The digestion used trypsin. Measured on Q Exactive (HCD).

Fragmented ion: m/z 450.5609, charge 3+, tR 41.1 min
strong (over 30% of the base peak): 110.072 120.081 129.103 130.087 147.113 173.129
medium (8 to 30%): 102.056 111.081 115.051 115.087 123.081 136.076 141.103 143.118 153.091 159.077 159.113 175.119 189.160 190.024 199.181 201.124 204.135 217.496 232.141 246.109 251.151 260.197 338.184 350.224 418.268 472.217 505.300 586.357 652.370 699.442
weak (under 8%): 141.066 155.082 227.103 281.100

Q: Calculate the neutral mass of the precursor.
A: By the relation M = (m/z − 1.00728) × 3, M is 1348.661 Da.

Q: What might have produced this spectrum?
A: DK[GG]GGPEFSSALK
Confidence: very high
Other candidates: nothing close

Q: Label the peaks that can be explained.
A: Imm-E = 102.056; Imm-F = 120.081; y1-H2O = 129.103; y1-NH3 = 130.087; y1 = 147.113; y4-NH3^2 = 201.124; internal SSA = 246.109; y2 = 260.197; y4 = 418.268; b4 = 472.217; y5 = 505.300; y6 = 652.370

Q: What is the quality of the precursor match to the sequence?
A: The theoretical value, m/z 450.5614, yields a relative error of -1.1 ppm.